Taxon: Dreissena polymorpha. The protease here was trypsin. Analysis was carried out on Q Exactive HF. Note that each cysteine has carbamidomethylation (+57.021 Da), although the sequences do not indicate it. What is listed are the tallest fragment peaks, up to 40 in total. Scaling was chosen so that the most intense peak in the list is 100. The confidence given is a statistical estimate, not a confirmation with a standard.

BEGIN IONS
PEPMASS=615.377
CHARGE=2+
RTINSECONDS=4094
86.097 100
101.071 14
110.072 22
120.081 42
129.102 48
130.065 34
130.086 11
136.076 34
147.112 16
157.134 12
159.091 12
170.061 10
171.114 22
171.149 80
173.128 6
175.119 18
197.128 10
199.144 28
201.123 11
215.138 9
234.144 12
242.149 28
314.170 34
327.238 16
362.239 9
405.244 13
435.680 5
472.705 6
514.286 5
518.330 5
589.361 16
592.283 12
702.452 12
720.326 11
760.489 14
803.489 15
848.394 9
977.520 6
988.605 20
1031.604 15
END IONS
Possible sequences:
* VVDLTLAIK[Carbamyl]SK [90%]
Matched intensity: 53% | Bonds covered: 9 of 10 | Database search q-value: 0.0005 | Neutral mass: 1228.739 Da
Interpreted peaks: immonium L/I = 86.097 | y1-H2O = 129.102 | y1-NH3 = 130.086 | y1 = 147.112 | a2 = 171.149 | internal LT-H2O = 197.128 | b2 = 199.144 | internal LT = 215.138 | y2 = 234.144 | b3 = 314.170 | y3 = 405.244 | y4 = 518.330 | y5 = 589.361 | y6 = 702.452 | y7 = 803.489 | y9 = 1031.604